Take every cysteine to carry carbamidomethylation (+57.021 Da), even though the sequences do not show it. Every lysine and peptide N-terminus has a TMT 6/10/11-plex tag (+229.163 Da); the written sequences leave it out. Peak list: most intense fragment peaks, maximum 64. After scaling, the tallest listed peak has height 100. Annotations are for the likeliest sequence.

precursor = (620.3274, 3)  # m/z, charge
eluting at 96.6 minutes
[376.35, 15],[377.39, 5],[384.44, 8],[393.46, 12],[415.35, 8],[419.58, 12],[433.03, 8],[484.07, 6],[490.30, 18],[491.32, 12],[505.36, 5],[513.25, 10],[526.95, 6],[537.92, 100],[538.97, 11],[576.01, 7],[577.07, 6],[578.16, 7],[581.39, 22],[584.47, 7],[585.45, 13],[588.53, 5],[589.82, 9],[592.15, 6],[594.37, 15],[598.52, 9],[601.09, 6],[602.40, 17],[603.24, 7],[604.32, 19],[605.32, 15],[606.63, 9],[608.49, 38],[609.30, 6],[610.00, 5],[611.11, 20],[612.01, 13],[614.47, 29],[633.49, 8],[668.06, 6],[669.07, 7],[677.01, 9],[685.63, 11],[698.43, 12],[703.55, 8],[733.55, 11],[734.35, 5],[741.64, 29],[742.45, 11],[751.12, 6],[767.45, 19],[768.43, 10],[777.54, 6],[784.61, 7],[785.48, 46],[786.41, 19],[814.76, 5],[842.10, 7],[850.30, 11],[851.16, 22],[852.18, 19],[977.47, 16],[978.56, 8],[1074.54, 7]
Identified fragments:
490.30,y4
977.47,y8
1074.54,y9 +P
537.92,y9++
581.39,y10++ +S
584.47,b3 +LQI
698.43,b4 +N
785.48,b5 +S
685.63,b10++
767.45,b5-H2O
614.47,prec-H2O+++
786.41,b5 isotope
978.56,y8 isotope
Candidate: LQINSPPFDQPMSR (99%)
PTMs: only the fixed ones
Chemical formula: C79[13C]4H132N21[15N]O24S
Mass error: -0.3 ppm
Share of listed intensity explained: 37%
Bonds covered: 5 of 13
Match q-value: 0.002
Protein match: Cyclin-dependent kinase 17 (CDK17, Q00537)
Residues: 161-174
Stretches of unproven order: L1-I3, P7-Q10, P11-R14

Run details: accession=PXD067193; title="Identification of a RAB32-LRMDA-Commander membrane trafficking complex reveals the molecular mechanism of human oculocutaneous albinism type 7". The sample analysed here came from Homo sapiens. Conditions of this sample: material: GFP-trap pulldown from cultured cells; treatment: GFP-trap pull-down; method: TMT 10plex, high-pH fractionated, SPS-MS3, Proteome Discoverer result file. Peptides were generated by digestion with trypsin. Peptides were fragmented with CID. Expect fragment mass errors of up to 0.5 m/z.